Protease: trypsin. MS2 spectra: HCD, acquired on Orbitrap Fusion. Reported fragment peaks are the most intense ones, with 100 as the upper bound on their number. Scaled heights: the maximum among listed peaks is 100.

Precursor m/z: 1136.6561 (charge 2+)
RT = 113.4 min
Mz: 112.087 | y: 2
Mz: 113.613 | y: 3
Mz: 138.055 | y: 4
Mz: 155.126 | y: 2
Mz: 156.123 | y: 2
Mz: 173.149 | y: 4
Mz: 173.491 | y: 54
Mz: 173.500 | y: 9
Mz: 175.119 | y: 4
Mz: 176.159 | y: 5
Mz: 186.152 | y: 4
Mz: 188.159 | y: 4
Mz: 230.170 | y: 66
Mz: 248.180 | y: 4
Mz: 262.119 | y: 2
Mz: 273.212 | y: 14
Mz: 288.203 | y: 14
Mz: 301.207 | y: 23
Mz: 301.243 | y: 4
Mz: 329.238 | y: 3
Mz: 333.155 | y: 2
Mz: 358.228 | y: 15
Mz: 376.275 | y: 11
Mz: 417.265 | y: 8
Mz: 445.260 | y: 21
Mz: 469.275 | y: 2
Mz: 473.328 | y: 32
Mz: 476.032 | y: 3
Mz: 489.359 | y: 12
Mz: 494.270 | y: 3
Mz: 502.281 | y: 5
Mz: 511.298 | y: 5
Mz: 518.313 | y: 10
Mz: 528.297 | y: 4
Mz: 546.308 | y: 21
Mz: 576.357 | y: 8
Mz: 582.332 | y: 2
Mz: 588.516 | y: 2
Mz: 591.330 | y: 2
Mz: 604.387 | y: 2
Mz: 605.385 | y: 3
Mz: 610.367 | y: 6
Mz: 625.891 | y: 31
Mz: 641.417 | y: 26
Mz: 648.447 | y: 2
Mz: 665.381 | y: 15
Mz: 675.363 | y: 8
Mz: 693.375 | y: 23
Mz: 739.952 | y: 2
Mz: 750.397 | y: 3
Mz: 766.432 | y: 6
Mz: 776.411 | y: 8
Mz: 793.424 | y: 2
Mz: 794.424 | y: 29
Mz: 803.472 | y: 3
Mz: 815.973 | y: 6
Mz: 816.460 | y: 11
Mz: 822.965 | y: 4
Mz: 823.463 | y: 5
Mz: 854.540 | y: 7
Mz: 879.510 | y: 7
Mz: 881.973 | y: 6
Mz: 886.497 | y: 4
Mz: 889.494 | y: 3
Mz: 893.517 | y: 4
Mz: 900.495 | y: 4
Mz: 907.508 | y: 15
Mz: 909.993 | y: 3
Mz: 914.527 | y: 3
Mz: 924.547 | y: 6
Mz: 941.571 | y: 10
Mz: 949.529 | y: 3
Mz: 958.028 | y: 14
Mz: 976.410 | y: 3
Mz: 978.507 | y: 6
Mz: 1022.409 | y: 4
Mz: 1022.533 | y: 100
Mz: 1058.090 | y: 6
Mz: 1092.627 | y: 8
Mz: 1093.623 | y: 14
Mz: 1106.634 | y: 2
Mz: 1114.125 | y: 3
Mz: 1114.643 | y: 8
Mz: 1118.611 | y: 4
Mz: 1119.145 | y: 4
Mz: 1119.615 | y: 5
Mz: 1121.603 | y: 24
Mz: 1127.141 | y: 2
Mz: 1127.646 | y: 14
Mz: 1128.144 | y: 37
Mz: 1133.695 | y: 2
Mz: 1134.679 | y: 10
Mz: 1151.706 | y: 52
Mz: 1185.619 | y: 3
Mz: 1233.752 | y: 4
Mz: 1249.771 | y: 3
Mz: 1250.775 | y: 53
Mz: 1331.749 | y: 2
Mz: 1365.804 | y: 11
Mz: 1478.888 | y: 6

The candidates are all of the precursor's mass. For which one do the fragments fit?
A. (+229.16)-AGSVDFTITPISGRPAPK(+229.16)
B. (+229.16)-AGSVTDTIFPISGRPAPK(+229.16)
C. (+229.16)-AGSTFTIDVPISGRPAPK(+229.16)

Choice C, (+229.16)-AGSTFTIDVPISGRPAPK(+229.16). Counting the matched b and y ions gives 16 for A, 16 for B and 24 for C.

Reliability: 0.99
Fragment annotation: 112.087 imm. R-NH3, 230.170 intact tag, 273.212 a1, 301.207 b1, 358.228 b2, 376.275 y1, 417.265 a3, 445.260 b3, 473.328 y2, 511.298 internal-PISGR, 518.313 a4, 528.297 b4-H2O, 546.308 b4, 576.357 y9(2+), 625.891 y10(2+), 641.417 y4, 665.381 a5, 675.363 b5-H2O, 693.375 b5, 739.952 y12(2+), 766.432 a6, 776.411 b6-H2O, 794.424 b6, 854.540 y6, 879.510 a7, 889.494 b7-H2O, 900.495 b16(2+), 907.508 b7, 914.527 y15(2+), 924.547 y7-NH3, 941.571 y7, 949.529 y16-NH3(2+), 1022.533 b8, 1121.603 b9, 1127.646 precursor-H2O(2+), 1128.144 precursor-NH3(2+), 1133.695 y9-H2O, 1134.679 y9-NH3, 1151.706 y9, 1233.752 y10-NH3, 1250.775 y10, 1331.749 b11, 1365.804 y11, 1478.888 y12